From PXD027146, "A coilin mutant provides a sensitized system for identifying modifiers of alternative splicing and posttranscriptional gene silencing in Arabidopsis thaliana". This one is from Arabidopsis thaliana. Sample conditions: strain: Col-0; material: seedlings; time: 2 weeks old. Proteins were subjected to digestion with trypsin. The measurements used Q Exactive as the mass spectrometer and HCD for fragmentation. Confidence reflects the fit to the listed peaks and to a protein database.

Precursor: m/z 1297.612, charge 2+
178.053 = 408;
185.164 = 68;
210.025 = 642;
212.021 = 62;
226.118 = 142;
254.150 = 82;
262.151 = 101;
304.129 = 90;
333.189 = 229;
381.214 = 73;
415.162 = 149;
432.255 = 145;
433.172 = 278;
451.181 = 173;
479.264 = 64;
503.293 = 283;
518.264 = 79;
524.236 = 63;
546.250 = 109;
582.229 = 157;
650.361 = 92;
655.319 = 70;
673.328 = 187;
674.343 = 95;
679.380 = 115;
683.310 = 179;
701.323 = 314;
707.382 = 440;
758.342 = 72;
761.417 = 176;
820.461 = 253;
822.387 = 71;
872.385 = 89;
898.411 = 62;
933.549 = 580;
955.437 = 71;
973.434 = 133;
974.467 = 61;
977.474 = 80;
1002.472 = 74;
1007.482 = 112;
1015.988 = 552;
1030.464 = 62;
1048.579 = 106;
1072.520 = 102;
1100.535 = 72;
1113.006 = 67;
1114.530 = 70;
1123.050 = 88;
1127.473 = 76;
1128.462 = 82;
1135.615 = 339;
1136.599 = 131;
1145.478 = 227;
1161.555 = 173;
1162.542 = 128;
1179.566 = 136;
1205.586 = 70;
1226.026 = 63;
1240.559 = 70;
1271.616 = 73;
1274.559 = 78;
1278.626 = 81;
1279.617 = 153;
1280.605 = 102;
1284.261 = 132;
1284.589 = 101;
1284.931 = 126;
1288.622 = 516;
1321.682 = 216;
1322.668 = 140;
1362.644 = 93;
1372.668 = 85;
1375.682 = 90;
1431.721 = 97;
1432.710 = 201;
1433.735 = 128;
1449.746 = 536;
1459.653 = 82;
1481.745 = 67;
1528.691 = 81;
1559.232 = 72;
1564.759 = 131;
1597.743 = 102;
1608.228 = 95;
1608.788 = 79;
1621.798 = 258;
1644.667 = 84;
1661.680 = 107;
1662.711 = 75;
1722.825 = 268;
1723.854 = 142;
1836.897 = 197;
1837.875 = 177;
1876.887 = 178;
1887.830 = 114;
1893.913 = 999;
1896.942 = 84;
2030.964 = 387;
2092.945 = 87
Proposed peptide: EGYTIHGNTGDQWSDLLGFAVASR
Confidence: firm
PTMs: none | Formula: C114H168N32O38 | Calculated monoisotopic mass: 2593.2197 Da | Explained intensity: 61% | Measured neutral mass: 2593.209 Da | Residues the ladder does not order: E1-Y3, S23-R24
Explained peaks:
mz,ion
262.15,y2+
333.19,y3+
432.26,y4+
433.17,b4-H2O+
451.18,b4+
503.29,y5+
546.25,b5-H2O+
650.36,y6+
673.33,a6+
683.31,b6-H2O+
701.32,b6+
707.38,y7+
758.34,b7+
820.46,y8+
872.39,b8+
933.55,y9+
955.44,b9-H2O+
973.43,b9+
1007.48,y19-NH3++
1015.99,y19++
1030.46,b10+
1048.58,y10+
1072.52,y20++
1114.53,y21-NH3++
1123.05,y21++
1127.47,b11-H2O+
1128.46,b11-NH3+
1135.62,y11+
1145.48,b11+
1288.62,p-H2O++
1321.68,y12+
1431.72,y13-H2O+
1432.71,y13-NH3+
1449.75,y13+
1564.76,y14+
1621.80,y15+
1644.67,b15-NH3+
1661.68,b15+
1722.83,y16+
1836.90,y17+
1876.89,y18-NH3+
1887.83,b17+
1893.91,y18+
2030.96,y19+